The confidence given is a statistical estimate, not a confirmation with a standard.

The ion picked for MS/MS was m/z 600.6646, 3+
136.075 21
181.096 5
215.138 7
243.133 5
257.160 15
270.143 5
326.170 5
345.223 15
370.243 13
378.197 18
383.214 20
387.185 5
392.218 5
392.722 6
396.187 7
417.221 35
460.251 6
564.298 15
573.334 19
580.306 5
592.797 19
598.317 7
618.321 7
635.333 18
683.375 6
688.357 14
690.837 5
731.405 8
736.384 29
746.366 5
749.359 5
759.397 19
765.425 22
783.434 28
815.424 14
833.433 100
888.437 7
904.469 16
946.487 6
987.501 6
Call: (cam)-AKIPGTGTLAPTASVSGSK
Reliability: 0.70
Ion assignments:
- y4, 378.197
- y6, 564.298
- y7, 635.333
- y8, 736.384
- y9, 833.433
- y9++, 417.221
- y10, 904.469
- b2, 257.160
- b3, 370.243
- b8, 783.434
- b8++, 392.218
- y9-H2O, 815.424
- b8-H2O, 765.425
- b8-H2O++, 383.214
- int TL, 215.138
- int APT, 270.143

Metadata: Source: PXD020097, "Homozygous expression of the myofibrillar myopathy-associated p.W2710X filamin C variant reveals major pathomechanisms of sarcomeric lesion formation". Species sampled: Mus musculus. The sample: material: soleus muscle fiber sarcoplasm, laser-microdissected; extract: tryptic digest. The proteins underwent trypsin digestion. Instrument | Q Exactive.